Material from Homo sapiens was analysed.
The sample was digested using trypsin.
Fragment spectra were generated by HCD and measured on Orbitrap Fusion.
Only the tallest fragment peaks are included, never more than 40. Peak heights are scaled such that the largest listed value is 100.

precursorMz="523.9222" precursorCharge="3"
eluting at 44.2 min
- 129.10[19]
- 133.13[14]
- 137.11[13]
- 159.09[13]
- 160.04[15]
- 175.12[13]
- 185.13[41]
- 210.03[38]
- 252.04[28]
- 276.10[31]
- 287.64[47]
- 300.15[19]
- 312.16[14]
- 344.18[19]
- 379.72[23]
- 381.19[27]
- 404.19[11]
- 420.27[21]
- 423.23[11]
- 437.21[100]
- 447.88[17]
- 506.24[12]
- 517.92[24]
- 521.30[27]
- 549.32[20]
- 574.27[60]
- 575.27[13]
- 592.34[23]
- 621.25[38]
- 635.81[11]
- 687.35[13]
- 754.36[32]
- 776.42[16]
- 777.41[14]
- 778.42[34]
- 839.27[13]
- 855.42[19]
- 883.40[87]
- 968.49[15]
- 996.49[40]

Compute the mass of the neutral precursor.
A neutral mass of 1568.745 Da follows from (m/z − 1.00728) × 3.

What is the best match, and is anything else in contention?
LDR[Label:13C(6)15N(4)]ETEELHHDR[Label:13C(6)15N(4)]
Confidence: high, 99%

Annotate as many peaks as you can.
437.21 = y3, 883.40 = b7, 574.27 = y4, 287.64 = y4++, 185.13 = y1, 996.49 = b8, 754.36 = b6, 517.92 = parent-H2O+++, 300.15 = y2, 344.18 = y5++, 447.88 = y10+++, 968.49 = a8, 635.81 = b10++